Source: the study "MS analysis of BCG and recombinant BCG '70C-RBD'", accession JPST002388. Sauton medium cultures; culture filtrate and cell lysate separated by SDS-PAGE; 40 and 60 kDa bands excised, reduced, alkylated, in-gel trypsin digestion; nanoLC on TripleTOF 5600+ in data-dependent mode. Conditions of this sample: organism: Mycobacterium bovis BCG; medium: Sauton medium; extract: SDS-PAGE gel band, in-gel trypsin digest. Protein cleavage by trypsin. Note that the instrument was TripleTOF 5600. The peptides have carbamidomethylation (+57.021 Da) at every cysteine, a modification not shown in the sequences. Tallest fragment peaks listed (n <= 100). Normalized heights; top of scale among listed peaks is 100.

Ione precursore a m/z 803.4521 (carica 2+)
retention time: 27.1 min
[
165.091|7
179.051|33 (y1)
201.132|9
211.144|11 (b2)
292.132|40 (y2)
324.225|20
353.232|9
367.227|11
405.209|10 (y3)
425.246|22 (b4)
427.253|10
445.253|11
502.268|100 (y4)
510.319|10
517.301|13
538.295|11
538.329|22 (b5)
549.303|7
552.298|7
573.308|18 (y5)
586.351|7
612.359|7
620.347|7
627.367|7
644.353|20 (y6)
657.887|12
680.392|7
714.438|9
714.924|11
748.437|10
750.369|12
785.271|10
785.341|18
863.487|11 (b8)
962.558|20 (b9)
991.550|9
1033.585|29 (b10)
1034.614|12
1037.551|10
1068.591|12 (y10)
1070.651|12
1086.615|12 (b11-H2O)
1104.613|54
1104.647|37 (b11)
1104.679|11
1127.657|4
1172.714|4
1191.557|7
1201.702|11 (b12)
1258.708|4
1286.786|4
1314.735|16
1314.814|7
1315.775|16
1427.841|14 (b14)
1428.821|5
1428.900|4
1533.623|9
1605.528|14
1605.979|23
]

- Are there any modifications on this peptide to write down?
  No modification to report.

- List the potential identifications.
  - IPDVLPLDVAAPLLC	high, 99%

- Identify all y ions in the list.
  y1, y2, y3, y4, y5, y6 and y10.

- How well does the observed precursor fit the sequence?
  The error is +3.0 ppm, given a calculated m/z of 803.4497.

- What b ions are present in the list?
  b2, b4, b5, b8, b9, b10, b11, b12 and b14.